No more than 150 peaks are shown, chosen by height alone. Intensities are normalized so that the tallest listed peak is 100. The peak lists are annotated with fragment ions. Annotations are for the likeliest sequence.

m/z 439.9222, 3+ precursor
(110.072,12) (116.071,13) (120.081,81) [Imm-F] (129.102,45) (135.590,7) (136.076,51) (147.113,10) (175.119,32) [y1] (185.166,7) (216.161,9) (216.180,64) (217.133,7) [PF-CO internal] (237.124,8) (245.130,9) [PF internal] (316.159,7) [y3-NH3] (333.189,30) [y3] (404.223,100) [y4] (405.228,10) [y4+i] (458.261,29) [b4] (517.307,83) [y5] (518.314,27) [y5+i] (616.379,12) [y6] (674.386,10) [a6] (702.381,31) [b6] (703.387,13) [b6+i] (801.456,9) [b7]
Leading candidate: KESIPFVLASAR (very high, 99%)
PTMs: none | Chemical formula: C60H100N16O17 | Monoisotopic mass: 1316.7452 Da | Intensity explained: 69% | Backbone bonds with an ion: 6 of 11 | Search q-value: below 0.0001 | Observed mass: 1316.745 Da

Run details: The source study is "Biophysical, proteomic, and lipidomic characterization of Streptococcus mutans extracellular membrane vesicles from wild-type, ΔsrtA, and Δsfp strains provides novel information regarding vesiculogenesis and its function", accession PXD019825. Sample from Streptococcus mutans serotype C. Sample conditions: material: cytoplasmic membrane; medium: Terleckyj defined medium; genotype: sfp deletion. Protease: trypsin. The mass spectrometer was Q Exactive HF.